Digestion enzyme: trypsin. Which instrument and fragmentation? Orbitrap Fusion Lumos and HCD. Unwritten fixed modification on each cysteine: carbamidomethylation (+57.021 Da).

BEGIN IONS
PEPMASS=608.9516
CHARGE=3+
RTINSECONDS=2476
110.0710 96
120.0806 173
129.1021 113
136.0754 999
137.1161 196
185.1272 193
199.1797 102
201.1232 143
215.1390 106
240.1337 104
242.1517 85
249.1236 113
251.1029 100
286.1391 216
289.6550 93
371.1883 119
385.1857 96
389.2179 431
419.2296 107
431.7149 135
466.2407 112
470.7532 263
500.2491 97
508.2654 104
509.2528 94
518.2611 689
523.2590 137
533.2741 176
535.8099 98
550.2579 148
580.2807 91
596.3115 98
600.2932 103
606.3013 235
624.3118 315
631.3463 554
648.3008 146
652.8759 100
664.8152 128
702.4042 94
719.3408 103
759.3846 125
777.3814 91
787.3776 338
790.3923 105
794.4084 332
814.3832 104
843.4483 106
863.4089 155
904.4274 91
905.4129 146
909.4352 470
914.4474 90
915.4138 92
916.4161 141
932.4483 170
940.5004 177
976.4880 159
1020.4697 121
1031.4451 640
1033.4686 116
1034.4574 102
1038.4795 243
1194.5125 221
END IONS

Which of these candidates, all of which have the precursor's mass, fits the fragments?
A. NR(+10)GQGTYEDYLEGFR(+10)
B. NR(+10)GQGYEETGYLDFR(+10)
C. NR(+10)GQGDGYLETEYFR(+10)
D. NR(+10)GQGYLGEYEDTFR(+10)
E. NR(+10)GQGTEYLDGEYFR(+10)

Answer: A
b and y ion matches: 14 for A, 3 for B, 4 for C, 3 for D and 6 for E.

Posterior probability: 99%
Fragment matches:
* 185.1272 = y1
* 389.2179 = y3
* 518.2611 = y4
* 631.3463 = y5
* 794.4084 = y6
* 909.4352 = y7
* 1038.4795 = y8
* 466.2407 = b4
* 523.2590 = b5
* 624.3118 = b6
* 787.3776 = b7
* 916.4161 = b8
* 1031.4451 = b9
* 1194.5125 = b10
* 500.2491 = y4-H2O
* 777.3814 = y6-NH3
* 1020.4697 = y8-H2O
* 606.3013 = b6-H2O
* 385.1857 = b7-H2O++
* 596.3115 = a6
* 759.3846 = a7
* 120.0806 = immonium F
* 136.0754 = immonium Y